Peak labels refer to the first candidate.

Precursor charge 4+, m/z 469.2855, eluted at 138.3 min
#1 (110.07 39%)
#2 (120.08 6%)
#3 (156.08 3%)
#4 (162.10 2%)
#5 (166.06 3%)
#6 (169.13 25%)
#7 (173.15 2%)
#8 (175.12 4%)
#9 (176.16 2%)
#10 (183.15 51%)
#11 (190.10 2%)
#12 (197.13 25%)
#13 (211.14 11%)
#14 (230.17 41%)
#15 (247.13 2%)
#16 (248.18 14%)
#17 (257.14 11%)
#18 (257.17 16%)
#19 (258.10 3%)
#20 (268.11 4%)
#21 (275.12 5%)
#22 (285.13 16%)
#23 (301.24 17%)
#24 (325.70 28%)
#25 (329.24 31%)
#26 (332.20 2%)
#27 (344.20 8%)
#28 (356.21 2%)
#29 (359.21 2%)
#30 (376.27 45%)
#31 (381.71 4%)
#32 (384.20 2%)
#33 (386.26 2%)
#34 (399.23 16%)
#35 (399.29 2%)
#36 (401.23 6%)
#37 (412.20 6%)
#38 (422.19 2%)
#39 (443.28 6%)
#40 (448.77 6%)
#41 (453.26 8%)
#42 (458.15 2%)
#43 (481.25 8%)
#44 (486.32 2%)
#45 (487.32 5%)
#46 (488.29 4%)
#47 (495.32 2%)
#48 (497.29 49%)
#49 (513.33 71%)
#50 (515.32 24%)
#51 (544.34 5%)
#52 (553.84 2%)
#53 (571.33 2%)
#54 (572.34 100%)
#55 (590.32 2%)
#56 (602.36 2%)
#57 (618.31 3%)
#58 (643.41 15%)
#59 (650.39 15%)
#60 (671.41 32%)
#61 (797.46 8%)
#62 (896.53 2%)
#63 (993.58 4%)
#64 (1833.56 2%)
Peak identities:
m/z 376.27: y1 +K(+229.16)
m/z 513.33: y2 +H
m/z 257.17: y2(2+)
m/z 650.39: y3 +H
m/z 325.70: y3(2+)
m/z 797.46: y4 +F
m/z 399.23: y4(2+)
m/z 896.53: y5 +V
m/z 448.77: y5(2+)
m/z 993.58: y6 +P
m/z 497.29: y6(2+)
m/z 553.84: y7(2+) +I
m/z 602.36: y8(2+) +P
m/z 329.24: b1 +(+229.16)-V
m/z 515.32: b2 +W
m/z 572.34: b3 +G
m/z 671.41: b4 +V
m/z 495.32: y2-18
m/z 301.24: a1
m/z 487.32: a2
m/z 544.34: a3
m/z 643.41: a4
m/z 169.13: internal-VP-28
m/z 183.15: internal-PI-28
m/z 197.13: internal-VP
m/z 211.14: internal-PI
m/z 247.13: internal-HH-28
m/z 257.14: internal-FH-28
m/z 275.12: internal-HH
m/z 285.13: internal-FH
m/z 344.20: internal-PVF
m/z 384.20: internal-VFH
m/z 422.19: internal-FHH
m/z 481.25: internal-PVFH
m/z 618.31: internal-PVFHH
m/z 110.07: immonium H
m/z 120.08: immonium F
m/z 230.17: intact tag
Proposed sequence: (+229.16)-VWGVPIPVFHHK(+229.16)
Conf.: near certain
Alternative assignments: none in contention
Modifications: a TMT 6/10/11-plex tag on the N-terminus and a TMT 6/10/11-plex tag on K12
Calculated monoisotopic mass: 1873.1132 Da
Precursor mass error: -0.2 ppm
Taxon: Mus musculus
Order not shown by the fragments: none

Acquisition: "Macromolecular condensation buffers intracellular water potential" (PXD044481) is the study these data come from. Sample from Mus musculus. Experimental condition: material: primary lung fibroblasts; tmt channels: control, hypoosmotic, hyperosmotic, low temperature, high temperature (duplicates) mixed in one run. The enzyme used for digestion was trypsin. Fragmentation was carried out by HCD, with Q Exactive as the instrument.